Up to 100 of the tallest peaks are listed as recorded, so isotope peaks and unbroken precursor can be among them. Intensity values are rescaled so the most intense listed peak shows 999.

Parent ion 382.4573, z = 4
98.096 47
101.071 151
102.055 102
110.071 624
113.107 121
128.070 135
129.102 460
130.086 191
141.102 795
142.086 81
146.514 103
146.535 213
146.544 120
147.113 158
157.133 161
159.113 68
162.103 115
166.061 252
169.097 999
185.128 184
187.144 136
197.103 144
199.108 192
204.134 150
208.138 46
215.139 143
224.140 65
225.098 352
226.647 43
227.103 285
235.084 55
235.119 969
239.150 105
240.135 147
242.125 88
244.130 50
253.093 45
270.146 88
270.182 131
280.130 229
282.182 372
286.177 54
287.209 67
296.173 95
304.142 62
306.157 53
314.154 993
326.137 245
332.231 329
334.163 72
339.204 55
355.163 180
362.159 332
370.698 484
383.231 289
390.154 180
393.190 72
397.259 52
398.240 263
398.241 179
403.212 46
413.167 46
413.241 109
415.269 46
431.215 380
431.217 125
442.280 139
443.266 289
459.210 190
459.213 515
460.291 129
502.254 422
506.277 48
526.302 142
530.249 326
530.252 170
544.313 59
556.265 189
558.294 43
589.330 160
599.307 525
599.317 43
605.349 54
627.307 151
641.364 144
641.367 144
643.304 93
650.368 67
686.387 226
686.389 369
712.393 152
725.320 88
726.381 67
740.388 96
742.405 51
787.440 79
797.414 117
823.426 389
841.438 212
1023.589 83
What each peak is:
y1+: 147.113
y2+: 332.231
y3+: 460.291
y4+: 589.330
y5+: 686.387
y6+: 787.440
b2+: 235.119
b4+: 459.210
b5+: 556.265
b6+: 627.307
b6++: 314.154
b7+: 740.388
b7++: 370.698
b8+: 841.438
y1-H2O+: 129.102
y1-NH3+: 130.086
y3-H2O+: 442.280
y3-NH3+: 443.266
y9-NH3++: 526.302
b3-H2O+: 304.142
b8-H2O+: 823.426
a4+: 431.217
a6+: 599.307
a7+: 712.393
PAL internal: 282.182
ALT internal: 286.177
HPA internal: 306.157
PEQ internal: 355.163
HSH internal: 362.159
PALT internal: 383.231
SHPA internal: 393.190
HSHP internal: 459.213
immonium Q: 101.071
immonium E: 102.055
immonium H: 110.071
Top candidate: PHSHPALTPEQK[+57.0215]K 75%

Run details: Experimental condition: material: aldolase protein. Digestion enzyme: trypsin. Frag. method: HCD.